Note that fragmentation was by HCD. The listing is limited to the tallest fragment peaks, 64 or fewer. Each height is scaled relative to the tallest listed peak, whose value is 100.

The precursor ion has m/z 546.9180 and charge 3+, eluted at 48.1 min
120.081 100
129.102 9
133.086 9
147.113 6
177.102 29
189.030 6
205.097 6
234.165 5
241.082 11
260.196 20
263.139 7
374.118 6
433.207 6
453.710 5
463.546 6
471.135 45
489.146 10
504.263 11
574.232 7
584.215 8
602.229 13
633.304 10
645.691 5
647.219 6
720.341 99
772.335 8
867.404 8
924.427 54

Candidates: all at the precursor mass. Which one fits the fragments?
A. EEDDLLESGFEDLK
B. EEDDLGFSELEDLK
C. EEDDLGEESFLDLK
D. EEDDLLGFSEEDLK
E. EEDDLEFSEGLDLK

D.

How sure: high, 99%
Peak identities:
imm(F) 120.081
y6 720.341
y8 924.427
b4-H2O 471.135
int. GF-CO 177.102
y2 260.196
b5 602.229
y4 504.263
b2-H2O 241.082
y5 633.304
b4 489.146
y1-H2O 129.102
y7 867.404
b5-H2O 584.215
b7 772.335
a5 574.232
b3 374.118
y1 147.113
int. GF 205.097
y8-H2O 2+ 453.710